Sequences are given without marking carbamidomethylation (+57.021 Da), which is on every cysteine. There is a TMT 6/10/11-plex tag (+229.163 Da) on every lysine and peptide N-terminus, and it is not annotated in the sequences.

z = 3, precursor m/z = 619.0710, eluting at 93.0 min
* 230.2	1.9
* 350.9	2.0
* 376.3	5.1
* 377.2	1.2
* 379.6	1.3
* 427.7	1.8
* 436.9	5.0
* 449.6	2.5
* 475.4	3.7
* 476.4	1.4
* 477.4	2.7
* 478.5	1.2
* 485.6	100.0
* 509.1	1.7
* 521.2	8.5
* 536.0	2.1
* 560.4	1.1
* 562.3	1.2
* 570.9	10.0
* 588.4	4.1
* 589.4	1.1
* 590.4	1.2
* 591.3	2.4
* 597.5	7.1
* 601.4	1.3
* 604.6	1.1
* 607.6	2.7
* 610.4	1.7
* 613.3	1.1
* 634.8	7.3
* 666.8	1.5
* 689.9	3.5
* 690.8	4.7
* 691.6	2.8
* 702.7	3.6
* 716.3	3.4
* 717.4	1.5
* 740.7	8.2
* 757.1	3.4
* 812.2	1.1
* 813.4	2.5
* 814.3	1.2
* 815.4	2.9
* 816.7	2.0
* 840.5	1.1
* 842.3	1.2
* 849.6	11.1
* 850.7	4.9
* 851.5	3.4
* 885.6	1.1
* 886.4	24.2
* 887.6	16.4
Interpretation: IKGPN[Deamidated]AVQLVK, 95%
Modifications: deamidation on N5
Precursor error: +0.0 ppm
Explained intensity: 60%
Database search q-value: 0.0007
Species: Homo sapiens
Neutral mass: 1854.191 Da
Peak annotations: y1 (376.3), y3 (588.4), y4 (716.3), y5 (815.4), y6 (886.4), b5^2 (485.6), b6^2 (521.2), b7^2 (570.9), b9^2 (690.8), b10^2 (740.7), y1+i (377.2), y3+i (589.4), y4+i (717.4)

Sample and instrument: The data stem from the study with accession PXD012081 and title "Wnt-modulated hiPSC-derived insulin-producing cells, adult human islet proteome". Sampled organism(s): Homo sapiens. Recorded for this sample: run type: fraction series; material: hiPSC-derived pancreatic endocrine cells and adult pancreatic islets (mixed in TMT pool); extract: basic pH reversed-phase peptide fraction. Peptides were generated by digestion with trypsin. Note that the data were acquired on Orbitrap Fusion with CID fragmentation. Fragment tolerance: 0.5 m/z.